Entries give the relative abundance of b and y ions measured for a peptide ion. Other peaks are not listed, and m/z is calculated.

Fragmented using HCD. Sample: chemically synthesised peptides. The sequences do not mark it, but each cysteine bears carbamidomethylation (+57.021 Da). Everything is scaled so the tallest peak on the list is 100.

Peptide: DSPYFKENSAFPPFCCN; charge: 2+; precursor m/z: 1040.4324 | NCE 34
  133.061	1 (y1)
  203.066	1 (b2)
  293.091	11 (y2)
  300.119	2 (b3)
  453.122	12 (y3)
  463.182	5 (b4)
  600.190	1 (y4)
  610.251	4 (b5)
  697.243	15 (y5)
  738.346	1 (b6)
  794.296	100 (y6)
  867.388	3 (b7)
  941.364	3 (y7)
  981.431	1 (b8)
  1068.463	1 (b9)
  1139.500	1 (b10)
  1286.569	2 (b11)

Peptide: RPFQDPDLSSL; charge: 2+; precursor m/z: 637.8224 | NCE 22
  132.102	19 (y1)
  219.134	100 (y2)
  254.161	11 (b2)
  306.166	40 (y3)
  371.188	1 (b6 2+)
  401.230	5 (b3)
  419.250	5 (y4)
  428.701	14 (b7 2+)
  485.243	44 (b8 2+)
  528.759	66 (b9 2+)
  534.277	1 (y5)
  572.275	27 (b10 2+)
  631.330	15 (y6)
  644.315	33 (b5)
  741.368	2 (b6)
  746.357	5 (y7)
  856.395	41 (b7)
  874.415	1 (y8)
  969.479	77 (b8)
  1021.484	3 (y9)
  1056.511	69 (b9)
  1118.536	1 (y10)
  1143.543	16 (b10)

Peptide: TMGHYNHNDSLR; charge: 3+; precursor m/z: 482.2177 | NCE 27
  175.119	5 (y1)
  233.095	9 (b2)
  290.117	3 (b3)
  371.186	7 (y6 2+)
  375.235	11 (y3)
  421.174	5 (b7 2+)
  427.176	2 (b4)
  428.207	3 (y7 2+)
  478.196	7 (b8 2+)
  490.262	12 (y4)
  509.739	13 (y8 2+)
  535.709	3 (b9 2+)
  578.268	15 (y9 2+)
  590.239	2 (b5)
  604.305	21 (y5)
  606.779	100 (y10 2+)
  672.299	22 (y11 2+)
  704.282	2 (b6)
  741.364	5 (y6)
  855.407	11 (y7)
  1018.470	13 (y8)